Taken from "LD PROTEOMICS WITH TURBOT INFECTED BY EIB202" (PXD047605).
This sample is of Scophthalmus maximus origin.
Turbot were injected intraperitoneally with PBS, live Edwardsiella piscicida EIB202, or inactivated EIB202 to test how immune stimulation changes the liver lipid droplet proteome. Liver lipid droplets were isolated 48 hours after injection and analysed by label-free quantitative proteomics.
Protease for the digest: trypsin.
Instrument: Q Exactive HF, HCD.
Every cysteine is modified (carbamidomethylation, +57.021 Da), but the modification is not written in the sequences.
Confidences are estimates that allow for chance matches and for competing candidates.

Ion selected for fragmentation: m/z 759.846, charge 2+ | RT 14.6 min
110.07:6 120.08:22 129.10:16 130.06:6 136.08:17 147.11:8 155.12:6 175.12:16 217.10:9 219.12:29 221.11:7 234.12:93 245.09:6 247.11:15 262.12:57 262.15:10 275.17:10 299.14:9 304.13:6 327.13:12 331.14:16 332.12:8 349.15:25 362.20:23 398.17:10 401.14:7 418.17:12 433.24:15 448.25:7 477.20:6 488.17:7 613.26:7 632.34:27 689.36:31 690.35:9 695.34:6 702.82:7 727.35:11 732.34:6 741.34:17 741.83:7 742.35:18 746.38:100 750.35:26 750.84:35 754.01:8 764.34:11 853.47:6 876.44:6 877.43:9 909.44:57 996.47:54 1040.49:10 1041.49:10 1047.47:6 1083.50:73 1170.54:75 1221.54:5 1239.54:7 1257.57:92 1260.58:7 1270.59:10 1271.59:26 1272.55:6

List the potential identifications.
NFSSSSYGGPSSVSR
P(correct): 99%

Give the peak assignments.
| m/z | ion |
|---|---|
| 175.12 | y1 +R |
| 262.15 | y2 +S |
| 448.25 | y4 +SV |
| 632.34 | y6 +PS |
| 689.36 | y7 +G |
| 746.38 | y8 +G |
| 909.44 | y9 +Y |
| 996.47 | y10 +S |
| 1083.50 | y11 +S |
| 1170.54 | y12 +S |
| 1257.57 | y13 +S |
| 702.82 | y14++ +F |
| 262.12 | b2 +NF |
| 349.15 | b3 +S |
| 245.09 | b2-NH3 |
| 331.14 | b3-H2O |
| 332.12 | b3-NH3 |
| 418.17 | b4-H2O |
| 234.12 | a2 |
| 750.84 | p-H2O++ |
| 299.14 | GGPS internal |
| 120.08 | F immonium |
| 136.08 | Y immonium |

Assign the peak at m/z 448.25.
Peak at m/z 448.25, assigned y4: the last 4 residues (SVSR), charge 1+.

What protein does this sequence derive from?
Keratin 8 (LOC118316376, A0A8D2ZVV4), residues 110 to 124; it is shared, with other genes numbering 2.

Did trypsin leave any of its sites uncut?
It has none.